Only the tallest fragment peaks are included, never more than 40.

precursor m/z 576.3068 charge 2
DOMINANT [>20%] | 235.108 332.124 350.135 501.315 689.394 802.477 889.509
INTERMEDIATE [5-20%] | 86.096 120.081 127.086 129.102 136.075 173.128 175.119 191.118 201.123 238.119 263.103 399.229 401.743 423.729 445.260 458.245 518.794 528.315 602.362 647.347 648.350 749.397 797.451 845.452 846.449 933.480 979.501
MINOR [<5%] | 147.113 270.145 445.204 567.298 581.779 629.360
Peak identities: 175.119 y1 +R; 501.315 y4 +PTK; 602.362 y5 +T; 689.394 y6 +S; 802.477 y7 +I; 401.743 y7 2+; 889.509 y8 +S; 445.260 y8 2+; 518.794 y9 2+ +F; 263.103 b2 +DF; 350.135 b3 +S; 332.124 b3-H2O; 445.204 b4-H2O; 235.108 a2; 567.298 p-H2O 2+; 173.128 int SI-CO; 201.123 int SI; 86.096 imm. L/I; 120.081 imm. F
Possible identities:
1) DFSISTPTKR - very strong
Chemical formula: C50H82N14O17
Precursor error: +0.7 ppm
Backbone bonds with an ion: 7 of 9
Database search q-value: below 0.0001
Source protein: Uncharacterized protein (KIW84_074098, A0A9D4VSV0)
Measured neutral mass: 1150.599 Da
Residues whose order the peaks leave open: P7-K9

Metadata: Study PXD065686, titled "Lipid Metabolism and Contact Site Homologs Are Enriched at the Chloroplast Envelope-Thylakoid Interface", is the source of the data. Taxon: Lathyrus oleraceus. Recorded for this sample: material: chloroplast membrane fraction; extract: sucrose gradient membrane fraction, in-gel tryptic digest. Cleaved with trypsin. What were the spectra measured on? Orbitrap Eclipse.